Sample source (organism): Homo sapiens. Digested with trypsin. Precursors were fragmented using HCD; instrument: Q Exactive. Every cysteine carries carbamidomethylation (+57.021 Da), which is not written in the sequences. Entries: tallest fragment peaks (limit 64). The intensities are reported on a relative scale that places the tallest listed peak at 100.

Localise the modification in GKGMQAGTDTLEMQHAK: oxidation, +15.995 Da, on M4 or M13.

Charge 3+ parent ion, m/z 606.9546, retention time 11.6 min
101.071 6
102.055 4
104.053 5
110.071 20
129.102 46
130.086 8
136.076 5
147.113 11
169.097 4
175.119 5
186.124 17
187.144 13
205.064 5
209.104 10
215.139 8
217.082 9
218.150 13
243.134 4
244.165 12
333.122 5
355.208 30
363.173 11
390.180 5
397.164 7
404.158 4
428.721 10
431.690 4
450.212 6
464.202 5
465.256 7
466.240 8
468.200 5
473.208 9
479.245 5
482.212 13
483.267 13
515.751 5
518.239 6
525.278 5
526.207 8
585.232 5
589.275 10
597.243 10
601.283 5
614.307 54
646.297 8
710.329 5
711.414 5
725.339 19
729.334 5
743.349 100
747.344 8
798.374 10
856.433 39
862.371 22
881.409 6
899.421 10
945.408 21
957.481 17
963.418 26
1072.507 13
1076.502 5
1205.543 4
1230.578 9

ion(s): y5 at 614.307, y6 at 743.349 and y7 at 856.433 | fits: M4 | does not fit: M13. With the modification at M4, the peptide reads GKGM[+15.9949]QAGTDTLEMQHAK.

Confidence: high
Peak identities:
Q immonium	101.071
E immonium	102.055
M immonium	104.053
H immonium	110.071
y1-H2O	129.102
y1-NH3	130.086
y1	147.113
b2-NH3	169.097
b2	186.124
internal TL-CO	187.144
internal GM[+15.9949]	205.064
internal HA	209.104
internal TL	215.139
internal TD	217.082
y2	218.150
internal LE	243.134
internal GM[+15.9949]Q	333.122
y3	355.208
y6-H2O(2+)	363.173
b4	390.180
internal MQH	397.164
internal GM[+15.9949]QA	404.158
y7(2+)	428.721
b9(2+)	431.690
y4-H2O	465.256
y4-NH3	466.240
internal MQHA	468.200
b10-H2O(2+)	473.208
y8(2+)	479.245
b10(2+)	482.212
y4	483.267
b5	518.239
b6-CH4SO	525.278
internal EMQH	526.207
b6	589.275
parent-NH3(3+)	601.283
y5	614.307
b7	646.297
y6-H2O	725.339
b8-H2O	729.334
y6	743.349
b8	747.344
b9-CH4SO	798.374
y7	856.433
b9	862.371
y16(2+)	881.409
b10-CH4SO	899.421
b10-H2O	945.408
y8	957.481
b10	963.418
y9	1072.507
b11	1076.502
b12	1205.543
y11	1230.578